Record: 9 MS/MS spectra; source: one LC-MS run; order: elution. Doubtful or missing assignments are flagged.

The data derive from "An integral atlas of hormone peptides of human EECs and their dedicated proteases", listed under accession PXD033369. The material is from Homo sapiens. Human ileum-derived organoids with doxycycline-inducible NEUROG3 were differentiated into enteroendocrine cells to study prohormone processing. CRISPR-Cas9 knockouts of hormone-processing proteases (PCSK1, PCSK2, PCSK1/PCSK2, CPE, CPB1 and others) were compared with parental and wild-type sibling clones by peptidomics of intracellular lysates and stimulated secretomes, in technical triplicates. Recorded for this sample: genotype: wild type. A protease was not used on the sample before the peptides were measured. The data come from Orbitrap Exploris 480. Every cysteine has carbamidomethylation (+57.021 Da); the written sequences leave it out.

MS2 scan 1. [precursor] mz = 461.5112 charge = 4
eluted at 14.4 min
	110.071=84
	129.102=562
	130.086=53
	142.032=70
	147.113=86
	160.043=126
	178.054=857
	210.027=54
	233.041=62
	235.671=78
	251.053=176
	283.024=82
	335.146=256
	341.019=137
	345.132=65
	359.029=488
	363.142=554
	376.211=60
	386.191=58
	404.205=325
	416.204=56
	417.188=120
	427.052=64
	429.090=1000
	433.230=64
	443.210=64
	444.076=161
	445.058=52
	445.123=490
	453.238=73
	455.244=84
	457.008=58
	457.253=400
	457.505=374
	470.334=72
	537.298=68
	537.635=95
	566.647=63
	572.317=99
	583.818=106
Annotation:
- y1-H2O, 129.102
- y1-NH3, 130.086
- y1, 147.113
- y4++, 235.671
- precursor-H2O++++, 457.008
- precursor-NH3++++, 457.253
- precursor-NH3++++ iso1, 457.505
- y4, 470.334
- y15+++, 572.317
Suggested sequence: KLDSEDKDKEGKPLLK
Probability correct: 60%

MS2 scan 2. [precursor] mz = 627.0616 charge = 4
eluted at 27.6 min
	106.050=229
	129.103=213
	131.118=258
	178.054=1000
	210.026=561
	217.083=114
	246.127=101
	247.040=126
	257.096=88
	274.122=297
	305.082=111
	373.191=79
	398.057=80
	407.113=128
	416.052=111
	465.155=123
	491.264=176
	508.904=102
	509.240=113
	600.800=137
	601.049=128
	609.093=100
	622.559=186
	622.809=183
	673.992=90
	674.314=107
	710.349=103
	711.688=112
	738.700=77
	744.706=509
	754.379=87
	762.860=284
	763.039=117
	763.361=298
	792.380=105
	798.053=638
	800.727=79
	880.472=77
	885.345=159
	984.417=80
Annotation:
- y1, 106.050
- y2-H2O, 217.083
- a2, 246.127
- b2, 274.122
- b3, 373.191
- b8++, 491.264
- y13+++, 508.904
- y13+++ iso1, 509.240
- precursor-H2O++++, 622.559
- precursor-NH3++++, 622.809
- y17+++, 673.992
- y18+++, 711.688
- y19+++, 744.706
- y13++, 762.860
- y13++ iso1, 763.361
- y20+++, 798.053
- b20+++, 800.727
- b7, 880.472
- y7, 885.345
- y8, 984.417
Suggested sequence: LCVLHEKTPVSEKVTKCCTES
Probability correct: 90%

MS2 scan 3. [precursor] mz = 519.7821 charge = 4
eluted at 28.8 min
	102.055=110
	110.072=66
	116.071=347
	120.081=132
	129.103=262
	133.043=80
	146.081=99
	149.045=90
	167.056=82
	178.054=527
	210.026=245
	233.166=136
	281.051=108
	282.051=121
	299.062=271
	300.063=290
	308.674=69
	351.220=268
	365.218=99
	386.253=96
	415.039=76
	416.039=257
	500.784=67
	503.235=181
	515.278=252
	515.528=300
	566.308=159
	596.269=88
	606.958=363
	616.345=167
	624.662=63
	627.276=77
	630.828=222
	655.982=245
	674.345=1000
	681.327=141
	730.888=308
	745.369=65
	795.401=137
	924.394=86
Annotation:
- immonium E, 102.055
- b5++, 308.674
- b6++, 365.218
- b3, 386.253
- y8++, 500.784
- precursor-H2O++++, 515.278
- precursor-NH3++++, 515.528
- y9++, 566.308
- b5, 616.345
- y10++, 630.828
- y11++, 674.345
- y12++, 730.888
- y13++, 795.401
Suggested sequence: RTKTEISEMNRNISRLQ
Probability correct: 90%

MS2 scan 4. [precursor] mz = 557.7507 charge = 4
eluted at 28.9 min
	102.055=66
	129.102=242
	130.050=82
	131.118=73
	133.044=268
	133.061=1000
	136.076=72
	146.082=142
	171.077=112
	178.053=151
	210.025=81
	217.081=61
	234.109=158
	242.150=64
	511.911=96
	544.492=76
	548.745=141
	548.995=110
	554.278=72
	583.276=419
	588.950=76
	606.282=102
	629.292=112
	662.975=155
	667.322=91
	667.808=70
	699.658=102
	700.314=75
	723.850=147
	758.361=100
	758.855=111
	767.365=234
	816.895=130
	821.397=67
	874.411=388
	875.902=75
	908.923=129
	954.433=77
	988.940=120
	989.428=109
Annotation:
- immonium E, 102.055
- immonium C(cam), 133.044
- y1, 133.061
- y2-NH3, 217.081
- y2, 234.109
- b12+++, 511.911
- b14+++, 583.276
- b11++, 723.850
- b12-H2O++, 758.361
- b12-NH3++, 758.855
- b12++, 767.365
- b13++, 816.895
- b14++, 874.411
- b15++, 954.433
- b16-H2O++, 988.940
- b16-NH3++, 989.428
Suggested sequence: KDQCDKCREILSVDCSTN
Probability correct: 90%

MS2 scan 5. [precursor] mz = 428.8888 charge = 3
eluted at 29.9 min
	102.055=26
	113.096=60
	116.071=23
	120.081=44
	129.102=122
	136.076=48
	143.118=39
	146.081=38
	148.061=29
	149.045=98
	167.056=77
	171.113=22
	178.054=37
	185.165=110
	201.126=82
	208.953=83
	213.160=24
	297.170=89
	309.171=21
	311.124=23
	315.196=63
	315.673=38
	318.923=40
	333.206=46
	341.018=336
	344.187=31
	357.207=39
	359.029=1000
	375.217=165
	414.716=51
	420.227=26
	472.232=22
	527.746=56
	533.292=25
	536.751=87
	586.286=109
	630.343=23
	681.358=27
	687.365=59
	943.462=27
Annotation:
- immonium E, 102.055
- immonium F, 120.081
- immonium Y, 136.076
- y1, 148.061
- a2, 185.165
- b2, 213.160
- y2, 311.124
- y6++, 414.716
- y7++, 472.232
- y8-H2O++, 527.746
- y8++, 536.751
- y9++, 586.286
- y5, 681.358
- y7, 943.462
Suggested sequence: LVEDFKNKYE
Probability correct: 99%

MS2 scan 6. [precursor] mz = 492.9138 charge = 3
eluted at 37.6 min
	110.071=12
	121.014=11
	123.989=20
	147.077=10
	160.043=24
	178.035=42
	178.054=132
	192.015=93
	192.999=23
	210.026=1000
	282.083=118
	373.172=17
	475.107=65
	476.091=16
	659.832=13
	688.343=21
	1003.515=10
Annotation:
- immonium H, 110.071
- y1, 147.077
- y3, 373.172
- y10++, 659.832
- y11++, 688.343
Suggested sequence: TGTYRQLFHPEQ
Probability correct: 90%

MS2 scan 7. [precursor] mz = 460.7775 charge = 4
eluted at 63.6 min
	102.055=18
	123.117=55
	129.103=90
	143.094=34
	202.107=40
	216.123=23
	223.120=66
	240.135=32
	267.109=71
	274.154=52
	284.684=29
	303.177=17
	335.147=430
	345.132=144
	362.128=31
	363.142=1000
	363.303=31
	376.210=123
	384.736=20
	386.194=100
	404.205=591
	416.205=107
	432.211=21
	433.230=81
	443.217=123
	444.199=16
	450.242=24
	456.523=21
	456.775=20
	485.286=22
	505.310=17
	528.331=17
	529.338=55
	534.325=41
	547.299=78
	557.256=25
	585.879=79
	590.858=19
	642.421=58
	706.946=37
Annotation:
- immonium E, 102.055
- b2, 240.135
- y4++, 274.154
- y2, 303.177
- y3, 450.242
- precursor-NH3++++, 456.523
- precursor-NH3++++ iso1, 456.775
- y12+++, 505.310
- y8++, 529.338
- y13+++, 534.325
- y4, 547.299
- b5, 557.256
- y9++, 585.879
- b10++, 590.858
- y10++, 642.421
- y11++, 706.946
Suggested sequence: [Gln->pyro-Glu]-QKSTELLIRKLPFQR
Probability correct: 90%

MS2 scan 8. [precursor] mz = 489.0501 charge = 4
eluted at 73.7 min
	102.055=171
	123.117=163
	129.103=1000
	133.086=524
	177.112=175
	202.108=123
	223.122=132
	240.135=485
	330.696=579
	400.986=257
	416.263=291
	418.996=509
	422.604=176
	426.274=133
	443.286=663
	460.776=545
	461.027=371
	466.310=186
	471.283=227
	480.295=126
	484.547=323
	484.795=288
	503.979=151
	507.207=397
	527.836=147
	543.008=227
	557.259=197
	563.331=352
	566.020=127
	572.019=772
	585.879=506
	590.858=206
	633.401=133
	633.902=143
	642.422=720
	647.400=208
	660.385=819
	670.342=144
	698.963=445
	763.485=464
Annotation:
- immonium E, 102.055
- b2, 240.135
- y5++, 330.696
- y3, 416.263
- y11+++, 466.310
- precursor-H2O++++, 484.547
- precursor-NH3++++, 484.795
- y13+++, 543.008
- b5, 557.259
- y4, 563.331
- y14+++, 572.019
- y9++, 585.879
- b10++, 590.858
- y10-NH3++, 633.902
- y10++, 642.422
- b11++, 647.400
- y5, 660.385
- b6, 670.342
- y11++, 698.963
- y12++, 763.485
Suggested sequence: [Gln->pyro-Glu]-QKSTELLIRKLPFQRL
Probability correct: 99%

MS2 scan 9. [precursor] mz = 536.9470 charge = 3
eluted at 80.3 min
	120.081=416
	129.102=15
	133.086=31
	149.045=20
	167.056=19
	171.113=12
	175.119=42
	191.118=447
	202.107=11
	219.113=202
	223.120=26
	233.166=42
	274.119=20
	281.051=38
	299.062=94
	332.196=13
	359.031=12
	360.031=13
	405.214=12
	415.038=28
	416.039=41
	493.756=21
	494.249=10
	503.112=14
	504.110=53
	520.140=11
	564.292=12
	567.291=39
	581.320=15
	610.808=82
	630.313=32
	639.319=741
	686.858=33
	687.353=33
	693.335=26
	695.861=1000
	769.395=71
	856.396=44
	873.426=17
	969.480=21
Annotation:
- immonium F, 120.081
- internal LG, 171.113
- y1, 175.119
- a2, 191.118
- b2, 219.113
- b3, 332.196
- internal FLGS, 405.214
- y7++, 493.756
- y4-NH3, 564.292
- y8++, 567.291
- y4, 581.320
- y9++, 610.808
- y10-H2O++, 630.313
- y10++, 639.319
- y11-H2O++, 686.858
- y11-NH3++, 687.353
- y5-NH3, 693.335
- y11++, 695.861
- y12++, 769.395
- y6-NH3, 856.396
- y6, 873.426
- y7-NH3, 969.480
Suggested sequence: AFLGSFLYEYSRR
Probability correct: 99%